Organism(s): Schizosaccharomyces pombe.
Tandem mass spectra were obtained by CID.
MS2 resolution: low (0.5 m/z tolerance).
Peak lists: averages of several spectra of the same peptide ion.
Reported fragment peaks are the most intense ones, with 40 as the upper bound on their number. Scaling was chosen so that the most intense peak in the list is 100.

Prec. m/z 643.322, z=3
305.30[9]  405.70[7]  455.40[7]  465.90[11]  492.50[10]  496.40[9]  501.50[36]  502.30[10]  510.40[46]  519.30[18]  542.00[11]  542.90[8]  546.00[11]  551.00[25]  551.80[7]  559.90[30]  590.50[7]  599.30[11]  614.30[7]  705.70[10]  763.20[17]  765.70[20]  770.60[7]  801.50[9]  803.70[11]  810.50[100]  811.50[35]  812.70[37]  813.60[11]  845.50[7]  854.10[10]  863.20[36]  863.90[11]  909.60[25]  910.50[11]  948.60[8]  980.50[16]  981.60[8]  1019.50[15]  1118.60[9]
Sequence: EGRGINSSFAVYQDVTGK (prob. 90%)
Mods: none; Formula: C83H130N24O29; Calculated mass: 1926.9436 Da; Explained intensity: 77%; Backbone bonds with an ion: 8 of 17; From protein: Probable ketol-acid reductoisomerase, mitochondrial (ilv5, P78827); Residues: 216-233
Labelled peaks:
y3: 305.30
y7(2+): 405.70
y8(2+): 455.40
b9-H2O(2+): 465.90
b10-H2O(2+): 501.50
b10(2+): 510.40
y5: 519.30
b11-H2O(2+): 551.00
b11(2+): 559.90
b13(2+): 705.70
b14(2+): 763.20
b8: 801.50
y7: 810.50
y7 isotope: 811.50
b15(2+): 812.70
b16-H2O(2+): 854.10
b16(2+): 863.20
y8: 909.60
y8 isotope: 910.50
b9: 948.60
y9: 980.50
y9 isotope: 981.60
b10: 1019.50
b11: 1118.60